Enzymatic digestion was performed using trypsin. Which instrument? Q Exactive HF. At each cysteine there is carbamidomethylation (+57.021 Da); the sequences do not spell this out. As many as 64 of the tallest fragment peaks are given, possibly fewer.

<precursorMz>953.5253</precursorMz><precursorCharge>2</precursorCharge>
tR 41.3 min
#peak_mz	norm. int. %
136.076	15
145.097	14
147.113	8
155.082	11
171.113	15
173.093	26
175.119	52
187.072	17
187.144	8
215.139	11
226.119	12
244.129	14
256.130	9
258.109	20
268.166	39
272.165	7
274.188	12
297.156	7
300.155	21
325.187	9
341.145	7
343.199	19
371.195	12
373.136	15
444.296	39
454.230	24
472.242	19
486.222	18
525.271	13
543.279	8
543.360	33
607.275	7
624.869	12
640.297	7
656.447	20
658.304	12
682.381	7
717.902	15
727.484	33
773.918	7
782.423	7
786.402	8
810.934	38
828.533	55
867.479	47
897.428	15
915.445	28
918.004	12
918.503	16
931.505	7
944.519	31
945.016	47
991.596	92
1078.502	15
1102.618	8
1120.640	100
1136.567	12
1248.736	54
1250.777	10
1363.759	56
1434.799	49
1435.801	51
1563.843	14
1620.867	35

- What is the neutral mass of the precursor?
  That works out to 1905.036 Da: (m/z − 1.00728) × 2.

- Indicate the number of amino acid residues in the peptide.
  Residue count: 18.

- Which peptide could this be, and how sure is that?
  ATLGEADKEYTAIVGLVR, 0.99

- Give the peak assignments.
  - imm. Y, 136.08
- a2, 145.10
- b2-H2O, 155.08
- internal LG, 171.11
- b2, 173.09
- y1, 175.12
- internal GE, 187.07
- internal TL-CO, 187.14
- internal TL, 215.14
- internal DK, 244.13
- internal GEA, 258.11
- b3-H2O, 268.17
- y2, 274.19
- internal LGE, 300.16
- b4-H2O, 325.19
- b4, 343.20
- internal LGEA, 371.20
- internal GEAD, 373.14
- y4, 444.30
- b5-H2O, 454.23
- b5, 472.24
- b6-H2O, 525.27
- b6, 543.28
- y5, 543.36
- y11++, 624.87
- b7-H2O, 640.30
- y6, 656.45
- b7, 658.30
- y12++, 682.38
- y13++, 717.90
- y7, 727.48
- y14-NH3++, 773.92
- y14++, 782.42
- b8, 786.40
- y15++, 810.93
- y8, 828.53
- y16++, 867.48
- b9-H2O, 897.43
- b9, 915.45
- y17++, 918.00
- y17++ M+1, 918.50
- prec-H2O++, 944.52
- prec-NH3++, 945.02
- y9, 991.60
- b10, 1078.50
- y10, 1120.64
- y11, 1248.74
- y12, 1363.76
- y13, 1434.80
- y13 M+1, 1435.80
- y14, 1563.84
- y15, 1620.87